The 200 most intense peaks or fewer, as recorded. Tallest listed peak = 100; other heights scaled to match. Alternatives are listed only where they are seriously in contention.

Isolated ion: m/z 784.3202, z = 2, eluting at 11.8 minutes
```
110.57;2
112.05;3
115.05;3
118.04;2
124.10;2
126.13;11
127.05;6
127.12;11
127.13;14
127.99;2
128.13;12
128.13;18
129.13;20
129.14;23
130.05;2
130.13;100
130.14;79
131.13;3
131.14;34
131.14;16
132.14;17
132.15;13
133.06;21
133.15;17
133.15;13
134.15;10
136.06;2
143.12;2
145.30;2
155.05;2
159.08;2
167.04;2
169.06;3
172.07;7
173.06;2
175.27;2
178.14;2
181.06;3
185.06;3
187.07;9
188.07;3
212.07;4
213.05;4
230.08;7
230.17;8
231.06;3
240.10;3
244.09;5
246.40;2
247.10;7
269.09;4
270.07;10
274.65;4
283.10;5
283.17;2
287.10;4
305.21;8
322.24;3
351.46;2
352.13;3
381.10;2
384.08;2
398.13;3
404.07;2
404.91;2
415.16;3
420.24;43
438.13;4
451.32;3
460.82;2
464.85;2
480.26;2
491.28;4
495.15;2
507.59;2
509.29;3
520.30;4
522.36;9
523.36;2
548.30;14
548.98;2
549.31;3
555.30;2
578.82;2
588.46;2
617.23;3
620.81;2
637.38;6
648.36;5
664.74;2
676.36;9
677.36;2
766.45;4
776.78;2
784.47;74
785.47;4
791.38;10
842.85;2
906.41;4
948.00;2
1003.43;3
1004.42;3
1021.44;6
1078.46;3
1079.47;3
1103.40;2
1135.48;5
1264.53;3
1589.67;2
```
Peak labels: 247.10 -> y2 +NN, 420.24 -> b1 +[TMTpro]-D, 548.30 -> b2 +Q, 676.36 -> b3 +Q, 791.38 -> b4 +D, 906.41 -> b5 +D, 1021.44 -> b6 +D, 1078.46 -> b7 +G, 1135.48 -> b8 +G, 1264.53 -> b9 +E, 115.05 -> y1-H2O, 230.08 -> y2-NH3, 287.10 -> y3-NH3, 415.16 -> y4-H2O, 1003.43 -> b6-H2O, 520.30 -> a2, 648.36 -> a3, 244.09 -> internal GGE, 305.21 -> whole tag, 126.13 -> reporter, 127.12 -> reporter, 127.13 -> reporter, 128.13 -> reporter, 128.13 -> reporter, 129.13 -> reporter, 129.14 -> reporter, 130.13 -> reporter, 130.14 -> reporter, 131.13 -> reporter, 131.14 -> reporter, 131.14 -> reporter, 132.14 -> reporter, 132.15 -> reporter, 133.15 -> reporter, 133.15 -> reporter, 134.15 -> reporter, 549.31 -> b2 isotope, 677.36 -> b3 isotope, 1004.42 -> b6-H2O isotope, 1079.47 -> b7 isotope
First choice: [TMTpro]-DQQDDDGGEGNN
Confidence: high
Formula: C53[13C]7H91N17[15N]2O30 | Monoisotopic mass: 1566.6355 Da | Share of listed intensity explained: 65% | Bonds covered: 10 of 11 | Termini: one end was not made by the enzyme | Order not fixed by the main ion series: none

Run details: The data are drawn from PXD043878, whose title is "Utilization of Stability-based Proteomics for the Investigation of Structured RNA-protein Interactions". The material is from Homo sapiens. Recorded for this sample: strain: LNCaP; material: nuclear lysate. Digestion of the proteins employed trypsin. The spectra come from Orbitrap Exploris 480, and fragmentation was by HCD.